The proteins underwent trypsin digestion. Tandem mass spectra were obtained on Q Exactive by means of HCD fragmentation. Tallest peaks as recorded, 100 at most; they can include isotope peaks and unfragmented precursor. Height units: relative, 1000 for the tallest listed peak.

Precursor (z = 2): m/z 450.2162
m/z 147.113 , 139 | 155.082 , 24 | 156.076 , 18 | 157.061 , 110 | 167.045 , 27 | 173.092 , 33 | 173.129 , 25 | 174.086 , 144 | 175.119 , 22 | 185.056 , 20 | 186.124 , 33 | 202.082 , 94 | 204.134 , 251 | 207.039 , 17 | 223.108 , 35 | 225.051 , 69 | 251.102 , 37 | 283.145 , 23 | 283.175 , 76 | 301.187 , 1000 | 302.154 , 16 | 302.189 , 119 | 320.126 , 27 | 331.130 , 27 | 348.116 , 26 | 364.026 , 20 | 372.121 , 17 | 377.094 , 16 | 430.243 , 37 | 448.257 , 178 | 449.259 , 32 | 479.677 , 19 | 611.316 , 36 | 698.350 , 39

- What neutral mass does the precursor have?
  898.418 Da, i.e. (m/z − 1.00728) × 2.

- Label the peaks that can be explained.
  301.187,y3
204.134,y2
448.257,y4
174.086,a2
147.113,y1
302.189,y3 13C
202.082,b2
283.175,y3-H2O
698.350,y6
251.102,internal SY
430.243,y4-H2O
611.316,y5
223.108,internal SY-CO
186.124,y2-H2O
449.259,y4 13C
155.082,internal PG
185.056,b2-NH3

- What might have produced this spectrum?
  {"NSSYFPGK": "99%"}

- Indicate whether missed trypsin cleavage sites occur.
  Zero.